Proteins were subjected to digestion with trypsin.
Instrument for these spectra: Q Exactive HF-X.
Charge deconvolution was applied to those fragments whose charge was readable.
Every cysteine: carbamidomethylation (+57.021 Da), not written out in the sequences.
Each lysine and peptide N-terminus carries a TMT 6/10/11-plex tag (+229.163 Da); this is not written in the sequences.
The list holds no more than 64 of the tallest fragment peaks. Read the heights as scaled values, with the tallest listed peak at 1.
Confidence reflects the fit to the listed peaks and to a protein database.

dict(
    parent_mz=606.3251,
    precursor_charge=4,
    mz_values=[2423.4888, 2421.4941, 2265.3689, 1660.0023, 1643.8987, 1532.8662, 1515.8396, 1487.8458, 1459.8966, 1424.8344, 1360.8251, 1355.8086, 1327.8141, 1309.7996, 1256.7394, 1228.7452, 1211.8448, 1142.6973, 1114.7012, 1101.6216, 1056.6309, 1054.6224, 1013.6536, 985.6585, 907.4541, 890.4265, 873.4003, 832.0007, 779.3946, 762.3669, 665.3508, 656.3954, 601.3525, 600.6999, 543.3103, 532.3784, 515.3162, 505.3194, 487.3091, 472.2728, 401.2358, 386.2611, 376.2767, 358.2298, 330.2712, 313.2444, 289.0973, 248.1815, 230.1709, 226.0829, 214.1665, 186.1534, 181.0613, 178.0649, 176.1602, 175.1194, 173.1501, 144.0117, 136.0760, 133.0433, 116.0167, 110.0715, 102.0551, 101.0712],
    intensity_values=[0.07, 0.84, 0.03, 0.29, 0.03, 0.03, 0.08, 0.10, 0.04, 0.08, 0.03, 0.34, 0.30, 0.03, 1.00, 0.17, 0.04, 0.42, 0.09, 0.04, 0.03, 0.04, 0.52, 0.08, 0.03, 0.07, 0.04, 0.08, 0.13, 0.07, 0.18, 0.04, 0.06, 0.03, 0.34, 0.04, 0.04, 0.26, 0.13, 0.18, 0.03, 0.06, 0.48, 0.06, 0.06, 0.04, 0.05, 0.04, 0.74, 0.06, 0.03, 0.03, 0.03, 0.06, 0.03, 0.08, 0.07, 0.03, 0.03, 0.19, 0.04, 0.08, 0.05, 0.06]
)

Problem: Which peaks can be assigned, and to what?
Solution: 101.07 is immonium Q; 102.06 is immonium E; 133.04 is immonium C(cam); 230.17 is intact tag; 289.10 is int(CQ); 376.28 is y1; 401.24 is b3; 472.27 is b4; 487.31 is y2-H2O; 505.32 is y2; 515.32 is a5; 543.31 is b5; 601.35 is int(KEN); 656.40 is b6; 665.35 is y3; 762.37 is y4-NH3; 779.39 is y4; 890.43 is y5-NH3; 907.45 is y5; 985.66 is a7; 1013.65 is b7; 1114.70 is a8; 1142.70 is b8; 1228.75 is a9; 1256.74 is b9; 1327.81 is a10; 1355.81 is b10; 1487.85 is a11; 1515.84 is b11; 1643.90 is b12

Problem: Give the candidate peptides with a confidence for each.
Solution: GGGAALKENVCQNCEK (0.99)

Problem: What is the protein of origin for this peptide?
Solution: Histone-lysine N-methyltransferase, H3 lysine-36 specific (NSD1, Q96L73), residues 1536 to 1551.

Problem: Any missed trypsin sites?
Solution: missed=1; after K7.